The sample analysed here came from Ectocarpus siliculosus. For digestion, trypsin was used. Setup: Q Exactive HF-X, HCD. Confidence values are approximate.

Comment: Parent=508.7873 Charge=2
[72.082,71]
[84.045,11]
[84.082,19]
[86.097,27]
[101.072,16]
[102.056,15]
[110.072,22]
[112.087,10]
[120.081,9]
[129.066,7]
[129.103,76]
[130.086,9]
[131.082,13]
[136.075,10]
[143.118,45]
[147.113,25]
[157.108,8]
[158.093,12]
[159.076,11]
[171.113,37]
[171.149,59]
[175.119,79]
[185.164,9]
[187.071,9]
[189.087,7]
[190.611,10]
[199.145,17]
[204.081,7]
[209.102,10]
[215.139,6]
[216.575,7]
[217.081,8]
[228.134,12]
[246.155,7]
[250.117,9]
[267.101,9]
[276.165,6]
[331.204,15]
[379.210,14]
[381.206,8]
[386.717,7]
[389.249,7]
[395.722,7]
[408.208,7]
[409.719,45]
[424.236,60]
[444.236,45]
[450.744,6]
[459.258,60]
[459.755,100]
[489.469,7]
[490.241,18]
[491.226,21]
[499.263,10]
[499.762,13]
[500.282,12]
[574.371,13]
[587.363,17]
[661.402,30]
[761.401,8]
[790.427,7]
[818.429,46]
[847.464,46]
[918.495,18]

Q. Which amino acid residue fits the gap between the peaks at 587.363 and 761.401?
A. The separation is 174.038, consistent with cysteine (C) with propionamide at residue mass 174.046.

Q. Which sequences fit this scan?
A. VVGC[Propionamide]KGAGVR
Confidence: 0.90
Runners-up: none

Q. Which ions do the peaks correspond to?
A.
175.119: y1+
72.082: immonium V
459.258: y9++
171.149: a2+
818.429: y8+
409.719: y8++
84.082: immonium K-NH3
587.363: y6+
199.145: b2+
331.204: y3+
228.134: int. AGV
158.093: y1-NH3+
500.282: precursor-NH3++
112.087: immonium R-NH3
761.401: y7+
381.206: y7++
157.108: y1-H2O+
450.744: y9-NH3++